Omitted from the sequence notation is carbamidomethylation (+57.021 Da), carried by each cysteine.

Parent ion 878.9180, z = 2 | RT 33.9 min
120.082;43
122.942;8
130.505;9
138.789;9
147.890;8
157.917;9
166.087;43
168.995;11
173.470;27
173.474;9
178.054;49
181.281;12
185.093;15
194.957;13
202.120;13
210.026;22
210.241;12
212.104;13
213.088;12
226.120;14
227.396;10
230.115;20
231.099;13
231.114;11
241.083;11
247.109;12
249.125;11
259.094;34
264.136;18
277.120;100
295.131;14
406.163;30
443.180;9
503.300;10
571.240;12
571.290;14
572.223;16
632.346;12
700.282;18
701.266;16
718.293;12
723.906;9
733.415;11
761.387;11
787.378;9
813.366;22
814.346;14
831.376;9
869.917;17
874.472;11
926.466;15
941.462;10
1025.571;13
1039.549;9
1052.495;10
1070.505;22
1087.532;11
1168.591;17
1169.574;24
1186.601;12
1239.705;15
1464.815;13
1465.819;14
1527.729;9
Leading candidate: QTTEEELKQVFEEF
Match probability: 0.99
Modified residues: none
Elemental formula: C78H117N17O29
Backbone bonds with an ion: 8 of 13
Source protein: RNA binding protein (rdb1, Q1PYP7)
Measured neutral mass: 1755.821 Da
Identified fragments: y2-H2O 277.120 | imm F 120.082 | y1 166.087 | int. EE 259.094 | y3-H2O 406.163 | b10-NH3 1169.574 | b7-H2O 813.366 | b9-NH3 1070.505 | b2 230.115 | b6-H2O 700.282 | precursor-H2O²⁺ 869.917 | y9 1168.591 | b5-NH3 572.223 | b6-NH3 701.266 | y7 926.466 | y2 295.131 | b7-NH3 814.346 | a2 202.120 | int. TE 231.099 | b2-H2O 212.104 | b2-NH3 213.088 | b6 718.293 | b10 1186.601 | y4 571.240 | int. EE-H2O 241.083 | b9 1087.532 | b8-H2O 941.462 | int. KQVF 503.300 | b7 831.376 | b4-NH3 443.180 | y12 1527.729 | b13-H2O²⁺ 787.378 | y8 1039.549

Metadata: organism=Candidatus Kuenenia stuttgartensis. Sample conditions: run type: fraction series; strain: CSTR1; material: cell extract; extract: size exclusion fraction F4 (0.5 mL); fraction: F4. Protein cleavage by trypsin. Fragmentation: HCD; instrument: Orbitrap Fusion.